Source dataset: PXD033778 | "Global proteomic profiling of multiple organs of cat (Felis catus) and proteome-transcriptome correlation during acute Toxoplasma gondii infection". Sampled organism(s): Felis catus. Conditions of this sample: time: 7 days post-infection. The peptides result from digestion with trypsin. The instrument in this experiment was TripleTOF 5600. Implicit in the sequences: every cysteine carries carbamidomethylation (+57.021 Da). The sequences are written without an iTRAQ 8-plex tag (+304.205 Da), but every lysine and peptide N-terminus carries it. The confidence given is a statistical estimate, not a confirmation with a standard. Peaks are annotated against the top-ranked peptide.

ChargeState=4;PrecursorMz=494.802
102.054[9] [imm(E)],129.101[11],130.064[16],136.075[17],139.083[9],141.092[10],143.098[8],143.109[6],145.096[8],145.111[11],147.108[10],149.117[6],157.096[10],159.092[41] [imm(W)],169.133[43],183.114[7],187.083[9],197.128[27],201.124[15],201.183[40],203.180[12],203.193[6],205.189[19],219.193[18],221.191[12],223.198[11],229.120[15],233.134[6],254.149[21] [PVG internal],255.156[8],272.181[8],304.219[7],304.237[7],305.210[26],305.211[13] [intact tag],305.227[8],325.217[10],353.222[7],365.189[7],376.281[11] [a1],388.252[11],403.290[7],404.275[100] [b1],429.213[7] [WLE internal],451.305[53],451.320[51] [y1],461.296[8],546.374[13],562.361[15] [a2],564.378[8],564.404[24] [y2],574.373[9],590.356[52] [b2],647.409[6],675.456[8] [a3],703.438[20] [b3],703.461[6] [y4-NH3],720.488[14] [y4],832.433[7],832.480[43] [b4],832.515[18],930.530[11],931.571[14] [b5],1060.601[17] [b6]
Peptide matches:
1. VWLEVEPVGVLK, probability 99%
PTMs: only the fixed ones
Molecular formula: C80[13C]14H154N20[15N]2O23
Monoisotopic mass: 1975.1968 Da
Matched intensity: 44%